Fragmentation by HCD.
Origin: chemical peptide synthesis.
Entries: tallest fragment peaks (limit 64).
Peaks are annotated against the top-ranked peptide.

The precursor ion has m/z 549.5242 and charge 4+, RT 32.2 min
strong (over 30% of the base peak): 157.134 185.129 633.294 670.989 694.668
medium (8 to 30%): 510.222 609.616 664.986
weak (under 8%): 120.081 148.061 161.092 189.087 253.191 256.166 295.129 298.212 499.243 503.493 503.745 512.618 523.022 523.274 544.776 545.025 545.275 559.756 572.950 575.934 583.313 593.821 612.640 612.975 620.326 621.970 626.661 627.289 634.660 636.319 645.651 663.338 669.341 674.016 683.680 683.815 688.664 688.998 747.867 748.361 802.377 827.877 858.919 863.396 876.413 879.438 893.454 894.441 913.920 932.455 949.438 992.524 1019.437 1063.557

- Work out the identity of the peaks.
    148.061 y(1) +E
  295.129 y(2) +F
  1019.437 y(8)
  510.222 y(8)^2
  559.756 y(9)^2 +V
  633.294 y(10)^2 +F
  683.815 y(11)^2 +T
  747.867 y(12)^2 +K
  827.877 y(13)^2 +C(cam)
  863.396 y(14)^2 +A
  575.934 y(14)^3
  913.920 y(15)^2 +T
  609.616 y(15)^3
  949.438 y(16)^2 +A
  670.989 y(17)^3 +I
  503.493 y(17)^4
  694.668 y(18)^3 +A
  185.129 b(2) +LA
  298.212 b(3) +I
  157.134 a(2)
  545.025 p-H2O^4
  256.166 AIA internal
  120.081 Imm-F
  503.745 y(17)^4 M+1
  545.275 p-H2O^4 M+1
  748.361 y(12)^2 M+1

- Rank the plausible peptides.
  LAIATAC(cam)KTFVPHRSSC(cam)FE, 0.99